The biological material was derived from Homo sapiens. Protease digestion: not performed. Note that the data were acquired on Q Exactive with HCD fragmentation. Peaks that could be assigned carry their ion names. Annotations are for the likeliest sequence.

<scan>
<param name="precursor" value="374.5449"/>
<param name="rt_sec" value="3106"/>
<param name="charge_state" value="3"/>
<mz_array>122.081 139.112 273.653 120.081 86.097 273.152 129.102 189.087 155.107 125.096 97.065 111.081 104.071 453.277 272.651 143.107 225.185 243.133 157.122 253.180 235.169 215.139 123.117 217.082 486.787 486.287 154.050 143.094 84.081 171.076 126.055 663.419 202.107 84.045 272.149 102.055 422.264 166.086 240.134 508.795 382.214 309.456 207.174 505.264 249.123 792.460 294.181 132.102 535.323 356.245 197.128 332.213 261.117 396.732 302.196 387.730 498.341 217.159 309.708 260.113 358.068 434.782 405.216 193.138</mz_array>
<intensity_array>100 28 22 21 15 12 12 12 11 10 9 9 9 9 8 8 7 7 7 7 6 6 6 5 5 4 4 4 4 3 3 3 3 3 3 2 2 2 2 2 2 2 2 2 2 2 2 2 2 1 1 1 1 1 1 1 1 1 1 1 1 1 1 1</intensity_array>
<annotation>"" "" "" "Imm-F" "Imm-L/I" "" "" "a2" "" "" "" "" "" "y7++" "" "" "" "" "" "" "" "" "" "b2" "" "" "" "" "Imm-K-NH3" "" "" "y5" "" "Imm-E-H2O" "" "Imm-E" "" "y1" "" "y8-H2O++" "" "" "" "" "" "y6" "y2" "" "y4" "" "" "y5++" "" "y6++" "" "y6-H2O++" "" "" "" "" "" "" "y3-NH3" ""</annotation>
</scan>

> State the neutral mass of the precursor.
With 1.00728 as the proton mass, (m/z − 1.00728) × 3 = 1120.613 Da.

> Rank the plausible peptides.
SELEKIQKF
Confidence: very high